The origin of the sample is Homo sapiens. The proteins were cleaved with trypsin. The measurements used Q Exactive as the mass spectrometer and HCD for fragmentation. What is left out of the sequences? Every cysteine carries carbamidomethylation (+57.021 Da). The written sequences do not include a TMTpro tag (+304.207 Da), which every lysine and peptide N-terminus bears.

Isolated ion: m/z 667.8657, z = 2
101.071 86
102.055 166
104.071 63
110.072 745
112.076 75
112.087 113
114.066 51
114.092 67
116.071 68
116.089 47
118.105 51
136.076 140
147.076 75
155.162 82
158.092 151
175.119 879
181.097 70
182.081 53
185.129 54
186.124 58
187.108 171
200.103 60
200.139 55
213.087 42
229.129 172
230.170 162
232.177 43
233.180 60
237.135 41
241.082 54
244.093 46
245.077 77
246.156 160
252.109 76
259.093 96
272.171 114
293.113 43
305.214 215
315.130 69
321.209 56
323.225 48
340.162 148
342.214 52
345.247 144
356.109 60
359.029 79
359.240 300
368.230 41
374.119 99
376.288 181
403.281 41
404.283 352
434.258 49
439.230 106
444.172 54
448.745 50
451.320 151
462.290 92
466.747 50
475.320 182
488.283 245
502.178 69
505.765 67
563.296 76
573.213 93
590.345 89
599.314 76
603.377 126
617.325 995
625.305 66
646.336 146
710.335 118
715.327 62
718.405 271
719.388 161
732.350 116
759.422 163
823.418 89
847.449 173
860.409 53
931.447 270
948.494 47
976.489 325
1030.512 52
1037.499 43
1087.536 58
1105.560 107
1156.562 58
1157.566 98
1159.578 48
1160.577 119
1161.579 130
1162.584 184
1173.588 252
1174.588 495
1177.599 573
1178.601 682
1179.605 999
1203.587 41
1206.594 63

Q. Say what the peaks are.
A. 175.119 y1 +R; 246.156 y2 +A; 359.240 y3 +I; 488.283 y4 +E; 617.325 y5 +E; 732.350 y6 +D; 860.409 y7 +Q; 931.447 y8 +A; 404.283 b1 +V; 475.320 b2 +A; 603.377 b3 +Q; 718.405 b4 +D; 847.449 b5 +E; 976.489 b6 +E; 158.092 y1-NH3; 229.129 y2-NH3; 342.214 y3-NH3; 599.314 y5-H2O; 715.327 y6-NH3; 376.288 a1; 948.494 a6; 315.130 int AQD; 356.109 int DEE-H2O; 374.119 int DEE; 444.172 int AQDE; 502.178 int QDEE; 101.071 immonium Q; 102.055 immonium E; 112.087 immonium R-NH3; 305.214 cleaved tag

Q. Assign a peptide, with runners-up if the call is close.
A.
1. VAQDEEIAR | 0.99